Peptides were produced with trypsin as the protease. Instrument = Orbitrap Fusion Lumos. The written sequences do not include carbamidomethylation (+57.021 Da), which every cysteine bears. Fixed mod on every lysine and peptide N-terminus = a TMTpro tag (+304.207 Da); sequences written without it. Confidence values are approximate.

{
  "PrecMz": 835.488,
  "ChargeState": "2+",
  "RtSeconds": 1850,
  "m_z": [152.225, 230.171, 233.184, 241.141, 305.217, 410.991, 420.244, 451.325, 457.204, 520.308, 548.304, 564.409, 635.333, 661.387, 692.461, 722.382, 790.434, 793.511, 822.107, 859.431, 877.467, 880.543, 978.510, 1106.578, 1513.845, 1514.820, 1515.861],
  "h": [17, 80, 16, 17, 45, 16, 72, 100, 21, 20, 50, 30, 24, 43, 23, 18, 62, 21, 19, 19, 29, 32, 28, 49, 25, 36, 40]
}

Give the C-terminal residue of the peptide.
Lysine, K.

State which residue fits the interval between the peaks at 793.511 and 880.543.
The peaks are 87.032 apart, matching serine (S) with residue mass 87.032.

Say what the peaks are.
| m/z | ion |
|---|---|
| 305.22 | cleaved tag |
| 420.24 | b1 |
| 451.33 | y1 |
| 520.31 | a2 |
| 548.30 | b2 |
| 564.41 | y2 |
| 661.39 | b3 |
| 692.46 | y3 |
| 790.43 | b4 |
| 793.51 | y4 |
| 877.47 | b5 |
| 880.54 | y5 |
| 978.51 | b6 |
| 1106.58 | b7 |

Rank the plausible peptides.
DQLESTQIK
Estimated confidence: very high
Close rivals: none

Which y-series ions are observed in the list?
y1, y2, y3, y4 and y5.

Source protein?
Huntingtin-interacting protein 1 (Hip1, Q8VD75), residues 588 to 596.